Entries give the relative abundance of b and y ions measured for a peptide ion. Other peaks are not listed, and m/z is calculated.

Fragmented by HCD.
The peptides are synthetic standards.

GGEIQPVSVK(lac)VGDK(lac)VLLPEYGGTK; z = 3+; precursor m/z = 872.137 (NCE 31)
115.050[11] = b2+
147.113[4] = y1+
244.093[41] = b3+
248.160[1] = y2+
263.137[1] = y5++
305.182[3] = y3+
357.177[21] = b4+
362.203[11] = y4+
376.185[13] = y7++
432.727[3] = y8++
485.235[16] = b5+
489.269[2] = y9++
525.267[19] = y5+
534.290[1] = b10++
582.288[1] = b6+
654.309[6] = y6+
681.357[12] = b7+
696.374[1] = y12++
724.885[1] = y13++
751.362[100] = y7+
768.389[2] = b8+
774.419[1] = y14++
819.441[1] = b15++
864.446[36] = y8+
867.457[5] = b9+
874.477[1] = y15++
875.983[1] = b16++
924.012[1] = y16++
932.525[1] = b17++
967.528[1] = y17++
977.530[36] = y9+
1045.573[1] = b19++
1065.588[1] = y19++
1067.573[2] = b10+
1076.599[13] = y10+
1166.642[2] = b11+
1223.663[1] = b12+
1276.715[2] = y11+
1338.690[1] = b13+
1391.742[2] = y12+
1448.763[8] = y13+
1538.806[3] = b14+
1547.832[3] = y14+
1637.875[1] = b15+
1747.948[1] = y15+
1864.043[1] = b17+
1934.048[1] = y17+

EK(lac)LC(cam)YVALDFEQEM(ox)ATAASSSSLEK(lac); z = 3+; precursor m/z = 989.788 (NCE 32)
110.071[28] = y1++
330.166[13] = b2+
348.177[13] = y2+
443.250[15] = b3+
461.261[15] = y3+
548.293[18] = y4+
635.325[13] = y5+
722.357[36] = y6+
764.346[8] = y14++
809.389[58] = y7+
865.412[14] = b6+
880.426[30] = y8+
951.463[100] = y9+
1052.511[33] = y10+
1079.987[6] = b18++
1270.583[32] = y12+
1399.626[10] = y13+
1568.730[3] = b12+

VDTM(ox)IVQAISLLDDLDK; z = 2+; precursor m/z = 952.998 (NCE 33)
147.113[13] = y1+
215.103[12] = b2+
262.140[22] = y2+
316.150[37] = b3+
375.224[18] = y3+
463.186[64] = b4+
490.251[38] = y4+
576.270[52] = b5+
605.278[48] = y5+
675.338[11] = b6+
718.362[48] = y6+
803.397[6] = b7+
831.446[30] = y7+
874.434[11] = b8+
918.478[100] = y8+
987.518[2] = b9+
1031.562[61] = y9+
1074.550[2] = b10+
1102.599[75] = y10+
1230.658[64] = y11+
1329.726[91] = y12+
1442.810[24] = y13+

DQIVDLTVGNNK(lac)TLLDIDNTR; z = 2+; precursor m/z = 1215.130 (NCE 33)
175.119[20] = y1+
244.093[100] = b2+
357.177[74] = b3+
390.210[33] = y3+
456.245[12] = b4+
505.237[24] = y4+
571.272[10] = b5+
618.321[50] = y5+
733.348[30] = y6+
846.432[13] = y7+
959.516[17] = y8+
1060.563[29] = y9+
1260.679[16] = y10+
1374.722[13] = y11+
1545.787[62] = y13+
1644.855[24] = y14+
1745.903[19] = y15+

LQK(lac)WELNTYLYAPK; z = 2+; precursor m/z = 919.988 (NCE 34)
147.113[63] = y1+
242.150[51] = b2+
244.166[100] = y2+
315.203[37] = y3+
442.266[83] = b3+
478.266[37] = y4+
699.359[13] = y11++
754.413[15] = y6+
855.461[23] = y7+
969.504[22] = y8+
1082.588[27] = y9+
1211.631[46] = y10+
1397.710[47] = y11+
1597.826[20] = y12+

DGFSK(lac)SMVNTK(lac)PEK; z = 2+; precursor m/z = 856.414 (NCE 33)
147.113[24] = y1+
276.155[6] = y2+
320.124[17] = b3+
373.208[100] = y3+
573.324[15] = y4+
674.372[7] = y5+
770.390[6] = y12++
788.415[21] = y6+
887.483[17] = y7+
1018.524[11] = y8+
1105.556[28] = y9+
1392.704[7] = y11+

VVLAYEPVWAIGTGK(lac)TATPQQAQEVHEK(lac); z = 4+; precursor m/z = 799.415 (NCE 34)
110.071[7] = y1++
199.144[50] = b2+
312.228[18] = b3+
357.177[5] = y5++
383.265[12] = b4+
546.329[6] = b5+
633.310[32] = y10++
675.371[13] = b6+
683.833[8] = y11++
713.346[10] = y5+
769.876[7] = y13++
841.405[12] = y6+
869.934[5] = y14++
871.492[11] = b8+
898.445[8] = y15++
912.442[18] = y7+
948.969[3] = y16++
977.479[9] = y17++
1034.021[6] = y18++
1040.501[19] = y8+
1128.609[9] = b10+
1162.579[4] = y20++
1168.559[4] = y9+
1265.612[100] = y10+
1366.660[25] = y11+
1437.697[16] = y12+
1538.745[13] = y13+

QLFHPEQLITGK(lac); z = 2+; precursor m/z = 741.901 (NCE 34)
110.071[42] = immonium H
242.150[34] = b2+
276.155[2] = y2+
389.218[21] = b3+
479.266[5] = y8++
526.277[15] = b4+
547.796[13] = y9++
621.330[6] = y10++
623.330[3] = b5+
632.838[3] = b11++
860.472[5] = y7+
957.525[100] = y8+
1094.584[17] = y9+
1241.652[14] = y10+

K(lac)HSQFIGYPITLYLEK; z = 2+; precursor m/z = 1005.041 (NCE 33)
147.113[20] = y1+
276.155[9] = y2+
338.182[100] = b2+
389.239[13] = y3+
425.214[13] = b3+
552.303[16] = y4+
700.341[18] = b5+
813.425[21] = b6+
976.571[19] = y8+
1033.510[35] = b8+
1196.656[22] = y10+
1457.779[14] = b12+

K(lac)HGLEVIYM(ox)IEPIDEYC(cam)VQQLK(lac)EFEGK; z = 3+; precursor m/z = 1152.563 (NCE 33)
147.113[54] = y1+
204.134[24] = y2+
425.245[33] = b7++
480.245[33] = y4+
580.294[32] = b9++
637.330[31] = b5+
736.399[44] = b6+
809.404[51] = y6+
849.483[63] = b7+
1012.546[38] = b8+
1159.582[59] = b9+
1178.605[37] = y9+
1401.708[100] = b11+

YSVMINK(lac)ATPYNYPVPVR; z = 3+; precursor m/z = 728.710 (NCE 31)
175.119[36] = y1+
186.124[3] = y3++
235.658[1] = y4++
251.103[13] = b2+
274.187[9] = y2+
284.184[27] = y5++
350.171[12] = b3+
365.716[3] = y6++
371.240[35] = y3+
454.731[7] = b7++
470.309[7] = y4+
481.212[4] = b4+
490.250[1] = b8++
552.795[15] = y9++
567.361[100] = y5+
603.319[4] = y10++
708.339[2] = b6+
730.425[41] = y6+
844.468[22] = y7+
852.459[2] = y14++
857.911[3] = b14++
908.455[2] = b7+
967.514[2] = y16++
979.492[1] = b8+
1005.506[2] = b17++
1007.531[20] = y8+
1080.539[4] = b9+
1104.584[55] = y9+
1205.631[7] = y10+
1276.668[3] = y11+
1340.656[1] = b11+
1454.698[1] = b12+

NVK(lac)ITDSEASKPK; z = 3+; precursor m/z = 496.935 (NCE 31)
147.113[50] = y1+
207.621[1] = b3++
214.119[43] = b2+
230.150[4] = y4++
244.166[79] = y2+
265.668[22] = y5++
314.687[1] = b5++
372.261[13] = y3+
373.706[11] = y7++
414.235[77] = b3+
415.716[5] = b7++
431.219[4] = y8++
459.293[41] = y4+
480.238[8] = b8++
481.743[13] = y9++
527.319[18] = b4+
530.330[100] = y5+
538.285[14] = y10++
623.320[10] = b11++
628.366[3] = b5+
638.343[54] = y11++
659.372[27] = y6+
687.877[6] = y12++
743.393[3] = b6+
746.404[30] = y7+
830.425[6] = b7+
861.431[27] = y8+
959.468[2] = b8+
962.479[64] = y9+
1075.563[4] = y10+

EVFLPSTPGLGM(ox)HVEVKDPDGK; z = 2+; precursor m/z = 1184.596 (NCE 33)
147.113[11] = y1+
204.134[23] = y2+
229.118[100] = b2+
376.187[71] = b3+
416.214[70] = y4+
531.241[15] = y5+
659.336[19] = y6+
774.403[11] = b7+
797.898[11] = y15++
887.447[10] = y8+
940.465[16] = y18++
1123.574[14] = y10+
1879.922[14] = y18+